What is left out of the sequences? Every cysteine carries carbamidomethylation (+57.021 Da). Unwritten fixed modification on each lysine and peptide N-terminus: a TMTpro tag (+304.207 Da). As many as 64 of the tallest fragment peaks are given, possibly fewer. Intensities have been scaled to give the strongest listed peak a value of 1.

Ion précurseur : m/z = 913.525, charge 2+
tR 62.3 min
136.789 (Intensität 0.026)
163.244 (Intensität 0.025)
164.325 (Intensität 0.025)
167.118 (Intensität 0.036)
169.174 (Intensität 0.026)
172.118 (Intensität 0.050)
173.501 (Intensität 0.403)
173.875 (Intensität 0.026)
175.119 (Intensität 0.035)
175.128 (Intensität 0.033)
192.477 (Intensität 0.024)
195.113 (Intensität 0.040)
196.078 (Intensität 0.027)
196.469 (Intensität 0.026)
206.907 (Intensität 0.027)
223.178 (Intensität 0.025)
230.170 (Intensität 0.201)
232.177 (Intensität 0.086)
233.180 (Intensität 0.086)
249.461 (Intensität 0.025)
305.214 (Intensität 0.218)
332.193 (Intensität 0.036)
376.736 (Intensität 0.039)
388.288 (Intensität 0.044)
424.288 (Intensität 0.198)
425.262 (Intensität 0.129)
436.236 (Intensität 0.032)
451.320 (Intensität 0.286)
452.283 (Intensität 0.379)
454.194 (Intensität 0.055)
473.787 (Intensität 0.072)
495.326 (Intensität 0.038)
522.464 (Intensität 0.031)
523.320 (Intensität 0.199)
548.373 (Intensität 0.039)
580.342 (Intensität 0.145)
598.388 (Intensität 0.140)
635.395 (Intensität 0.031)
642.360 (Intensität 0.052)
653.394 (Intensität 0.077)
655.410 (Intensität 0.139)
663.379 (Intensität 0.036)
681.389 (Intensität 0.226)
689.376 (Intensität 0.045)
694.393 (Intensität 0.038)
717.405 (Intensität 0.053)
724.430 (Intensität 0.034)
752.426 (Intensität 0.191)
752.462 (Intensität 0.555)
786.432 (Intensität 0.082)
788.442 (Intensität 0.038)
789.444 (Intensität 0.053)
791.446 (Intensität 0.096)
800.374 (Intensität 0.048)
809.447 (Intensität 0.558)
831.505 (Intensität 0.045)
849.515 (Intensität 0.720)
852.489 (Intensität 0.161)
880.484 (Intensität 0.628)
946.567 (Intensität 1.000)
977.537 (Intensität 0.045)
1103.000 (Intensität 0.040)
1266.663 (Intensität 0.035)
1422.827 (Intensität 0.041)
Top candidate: FAGTAGAPPPGFK
Confidence: almost certain
Mods: only the fixed ones; Formula: C74[13C]14H134N16[15N]4O21; Explained intensity: 73%; Bond coverage: 12 of 12; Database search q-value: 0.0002; Taxon: Rattus norvegicus
What each peak is: 451.320: y1 +K, 598.388: y2 +F, 655.410: y3 +G, 752.462: y4 +P, 849.515: y5 +P, 946.567: y6 +P, 473.787: y6(2+), 452.283: b1 +F, 523.320: b2 +A, 580.342: b3 +G, 681.389: b4 +T, 752.426: b5 +A, 809.447: b6 +G, 880.484: b7 +A, 977.537: b8 +P, 663.379: b4-18, 424.288: a1, 495.326: a2, 653.394: a4, 724.430: a5, 852.489: a7, 167.118: internal-PP-28, 195.113: internal-PP, 305.214: intact tag

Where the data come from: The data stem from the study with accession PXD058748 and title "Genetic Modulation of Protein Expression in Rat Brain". Source organism: Rattus norvegicus. Conditions of this sample: material: whole brain. For digestion, trypsin was used. Instrument: Orbitrap Fusion, HCD.